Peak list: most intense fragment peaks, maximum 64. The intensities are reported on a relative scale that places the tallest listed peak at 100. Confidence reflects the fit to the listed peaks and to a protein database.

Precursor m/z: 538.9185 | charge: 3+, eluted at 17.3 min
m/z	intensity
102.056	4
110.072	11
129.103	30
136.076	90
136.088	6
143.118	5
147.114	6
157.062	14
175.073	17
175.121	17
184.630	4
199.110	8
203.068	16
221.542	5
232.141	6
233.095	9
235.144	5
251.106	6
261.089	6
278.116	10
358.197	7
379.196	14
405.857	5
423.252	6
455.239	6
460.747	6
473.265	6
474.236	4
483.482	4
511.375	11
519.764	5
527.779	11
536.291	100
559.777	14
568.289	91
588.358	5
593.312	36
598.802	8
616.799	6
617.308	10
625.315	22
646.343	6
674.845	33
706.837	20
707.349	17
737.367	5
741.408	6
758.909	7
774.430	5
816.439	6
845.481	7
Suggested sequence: SDYNPEM(+15.99)VANFRR (confidence 99%)
PTMs: oxidation on M7
Elemental formula: C68H103N21O23S
Theoretical neutral mass: 1613.7256 Da
Intensity explained: 66%
Cleavages seen: 6 of 12
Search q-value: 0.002
Taxon: Acididesulfobacillus acetoxydans
Observed mass: 1613.734 Da
Order not fixed by the main ion series: S1-D2, M7-R12
Annotation: 175.121 is y1+; 455.239 is y7++; 519.764 is y8++; 568.289 is y9++; 625.315 is y10++; 706.837 is y11++; 203.068 is b2+; 646.343 is y5-NH3+; 845.481 is y7-CH4SO+; 536.291 is y9-CH4SO++; 559.777 is y9-NH3++; 593.312 is y10-CH4SO++; 616.799 is y10-NH3++; 674.845 is y11-CH4SO++; 175.073 is a2+; 278.116 is int YN; 102.056 is immonium E; 136.076 is immonium Y

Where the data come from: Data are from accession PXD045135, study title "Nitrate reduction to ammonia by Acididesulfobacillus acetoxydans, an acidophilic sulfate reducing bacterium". The sample was sourced from Acididesulfobacillus acetoxydans. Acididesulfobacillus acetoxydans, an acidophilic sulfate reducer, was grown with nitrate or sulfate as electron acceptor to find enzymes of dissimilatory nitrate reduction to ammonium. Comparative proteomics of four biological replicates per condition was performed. The proteins were cleaved with trypsin. Acquisition details: instrument Orbitrap Exploris 480, fragmentation HCD.